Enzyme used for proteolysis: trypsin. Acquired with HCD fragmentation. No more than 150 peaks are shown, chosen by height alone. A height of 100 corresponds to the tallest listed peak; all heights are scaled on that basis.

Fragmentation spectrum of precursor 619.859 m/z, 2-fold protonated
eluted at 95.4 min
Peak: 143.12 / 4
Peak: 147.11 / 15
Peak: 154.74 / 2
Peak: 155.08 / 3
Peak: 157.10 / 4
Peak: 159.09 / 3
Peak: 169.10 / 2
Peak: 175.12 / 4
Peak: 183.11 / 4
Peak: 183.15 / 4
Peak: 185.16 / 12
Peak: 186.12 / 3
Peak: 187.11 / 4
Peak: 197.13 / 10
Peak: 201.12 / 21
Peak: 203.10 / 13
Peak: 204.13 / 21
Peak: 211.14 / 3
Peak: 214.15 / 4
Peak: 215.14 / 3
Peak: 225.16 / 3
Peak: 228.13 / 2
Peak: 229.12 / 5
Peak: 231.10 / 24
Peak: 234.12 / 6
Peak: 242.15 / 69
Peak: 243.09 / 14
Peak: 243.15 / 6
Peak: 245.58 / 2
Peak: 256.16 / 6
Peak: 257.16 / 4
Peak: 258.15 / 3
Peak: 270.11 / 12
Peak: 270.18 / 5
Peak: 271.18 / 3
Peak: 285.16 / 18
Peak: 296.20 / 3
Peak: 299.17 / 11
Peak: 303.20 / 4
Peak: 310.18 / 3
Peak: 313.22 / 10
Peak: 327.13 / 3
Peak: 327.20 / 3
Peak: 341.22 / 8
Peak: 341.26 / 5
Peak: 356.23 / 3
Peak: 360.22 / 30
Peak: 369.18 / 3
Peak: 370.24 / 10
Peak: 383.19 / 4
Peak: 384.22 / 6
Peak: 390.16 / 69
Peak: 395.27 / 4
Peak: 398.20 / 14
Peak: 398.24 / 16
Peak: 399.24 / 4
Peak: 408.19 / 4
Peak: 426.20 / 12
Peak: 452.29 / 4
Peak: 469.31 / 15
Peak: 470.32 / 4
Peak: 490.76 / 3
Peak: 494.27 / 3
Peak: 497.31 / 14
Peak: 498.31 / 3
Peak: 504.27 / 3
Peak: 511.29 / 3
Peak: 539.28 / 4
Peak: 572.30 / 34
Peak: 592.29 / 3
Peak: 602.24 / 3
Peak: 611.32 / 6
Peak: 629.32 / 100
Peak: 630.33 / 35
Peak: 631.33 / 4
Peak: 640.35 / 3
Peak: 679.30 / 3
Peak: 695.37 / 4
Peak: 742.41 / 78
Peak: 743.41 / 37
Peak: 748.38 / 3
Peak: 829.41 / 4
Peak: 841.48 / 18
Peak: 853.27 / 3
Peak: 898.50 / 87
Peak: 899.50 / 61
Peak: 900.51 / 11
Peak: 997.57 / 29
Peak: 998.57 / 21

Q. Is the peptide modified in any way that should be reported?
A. Yep: deamidation on N10.

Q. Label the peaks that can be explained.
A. 147.11 is y1, 204.13 is y2, 303.20 is y3, 360.22 is y4, 572.30 is y6, 629.32 is y7, 742.41 is y8, 841.48 is y9, 898.50 is y10, 997.57 is y11, 242.15 is b3, 341.22 is b4, 398.24 is b5, 497.31 is b6, 186.12 is y2-H2O, 187.11 is y2-NH3, 214.15 is a3, 313.22 is a4, 370.24 is a5, 469.31 is a6, 155.08 is int(GP), 157.10 is int(VG), 256.16 is int(VGV), 270.11 is int(GPN[+0.9840]), 270.18 is int(IVG), 327.20 is int(GVIG), 369.18 is int(PN[+0.9840]GV), 383.19 is int(IGPN[+0.9840]), 426.20 is int(PN[+0.9840]GVG), 243.15 is b3+i, 399.24 is b5+i, 498.31 is b6+i, 630.33 is y7+i, 631.33 is y7+2i, 743.41 is y8+i, 899.50 is y10+i, 900.51 is y10+2i, 998.57 is y11+i

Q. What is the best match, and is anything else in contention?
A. GAIVGVIGPN[+0.9840]GVGK
Confidence: 98%
Runners-up: -